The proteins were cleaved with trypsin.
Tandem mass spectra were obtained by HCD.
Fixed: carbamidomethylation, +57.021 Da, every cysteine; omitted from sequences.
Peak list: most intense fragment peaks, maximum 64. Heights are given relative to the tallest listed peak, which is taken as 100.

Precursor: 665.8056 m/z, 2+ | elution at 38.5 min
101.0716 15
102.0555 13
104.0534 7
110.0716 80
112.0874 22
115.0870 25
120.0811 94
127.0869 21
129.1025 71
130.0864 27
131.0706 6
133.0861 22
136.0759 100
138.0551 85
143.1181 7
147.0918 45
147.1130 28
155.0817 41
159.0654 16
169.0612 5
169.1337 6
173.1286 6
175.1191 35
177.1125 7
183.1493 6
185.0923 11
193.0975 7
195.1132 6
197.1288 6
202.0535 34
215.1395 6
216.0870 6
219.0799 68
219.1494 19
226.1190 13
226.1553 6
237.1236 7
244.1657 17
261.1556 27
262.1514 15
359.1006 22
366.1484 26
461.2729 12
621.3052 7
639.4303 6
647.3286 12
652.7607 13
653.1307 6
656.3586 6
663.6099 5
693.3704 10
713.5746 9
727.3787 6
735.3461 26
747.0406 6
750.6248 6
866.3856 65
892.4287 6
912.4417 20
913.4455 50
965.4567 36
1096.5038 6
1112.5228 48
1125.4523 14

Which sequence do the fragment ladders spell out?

The precursor at m/z 665.8056, charge 2+, has a neutral mass of 1329.597 Da.

y series, read from the C-terminus, starting from water plus a proton (19.018):
y1 147.1130: +128.0952 = K
y2 261.1556: +114.0426 = N
y4 461.2729: +200.1173 = a gap, perhaps L/I + S, or T + V
y5 621.3052: +160.0323 = C(+57.02)
y6 735.3461: +114.0409 = N
y7 866.3856: +131.0395 = M
y8 965.4567: +99.0711 = V
y9 1112.5228: +147.0661 = F
Intact peptide (MH+) less the final y ion: 218.08 = a gap, perhaps A + M(+15.99), or M + S

From a start of one proton (1.007), the b ions read from the N-terminal end:
b2 219.0799: +218.0726 = a gap, perhaps A + M(+15.99), or M + S
b3 366.1484: +147.0685 = F

Together the steps give {218.0726}FVMNC{200.1173}NK, with each open stretch written as its mass.

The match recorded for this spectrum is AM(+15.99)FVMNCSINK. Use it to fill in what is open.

218.0726: AM(+15.99), 218.073 by calculation
200.1173: SI, 200.116 by calculation
The peptide's calculated mass is 1329.588 Da.

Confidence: almost certain
Annotation: 104.05 is immonium M, 120.08 is immonium F, 129.10 is y_1-H2O, 130.09 is y_1-NH3, 147.11 is y_1, 155.08 is b_2-CH4SO, 219.08 is b_2, 261.16 is y_2, 366.15 is b_3, 461.27 is y_4, 621.31 is y_5, 735.35 is y_6, 866.39 is y_7, 965.46 is y_8, 1112.52 is y_9